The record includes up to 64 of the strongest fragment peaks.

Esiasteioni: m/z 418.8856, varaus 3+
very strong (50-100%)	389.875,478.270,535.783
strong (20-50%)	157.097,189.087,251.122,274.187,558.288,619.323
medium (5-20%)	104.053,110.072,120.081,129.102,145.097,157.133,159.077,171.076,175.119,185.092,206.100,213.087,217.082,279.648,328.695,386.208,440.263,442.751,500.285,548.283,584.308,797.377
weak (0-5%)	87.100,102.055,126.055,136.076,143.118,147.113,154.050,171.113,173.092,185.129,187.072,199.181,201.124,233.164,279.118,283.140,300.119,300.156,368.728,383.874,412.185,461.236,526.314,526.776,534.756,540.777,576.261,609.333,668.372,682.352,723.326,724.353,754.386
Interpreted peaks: imm. E at 102.055; a2 at 157.097; internal AI-CO at 157.133; internal DA-CO at 159.077; y1 at 175.119; b2 at 185.092; internal AI at 185.129; internal DA at 187.072; internal PD at 213.087; y2 at 274.187; b3 at 300.119; internal DAI at 300.156; y5++ at 328.695; y6++ at 386.208; y10+++ at 389.875; y7++ at 442.751; y8++ at 478.270; y4 at 500.285; y9-H2O++ at 526.776; y9++ at 535.783; y10++ at 584.308; y6-NH3 at 754.386
Putative peptide: SPDAIDRPEVR
Posterior probability: 0.99
Chemical formula: C52H87N17O19; Monoisotopic mass: 1253.6364 Da; Precursor error: -1.1 ppm; Explained intensity: 58%; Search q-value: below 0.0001; Order not shown by the fragments: P8-E9

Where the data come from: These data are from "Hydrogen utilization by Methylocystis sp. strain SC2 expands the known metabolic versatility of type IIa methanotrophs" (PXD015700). Sample organism: Methylocystis hydrogenophila. Cell pellets lysed by sonication in 2% sodium deoxycholate with TCEP at 95 °C, alkylated with iodoacetamide, digested with LysC and trypsin, SDC removed with TFA, C18 desalted; label-free LC-MS/MS on Q Exactive. Sample conditions: strain: SC2; material: cells. The protein sample was treated with trypsin for digestion. Acquisition was done on Q Exactive.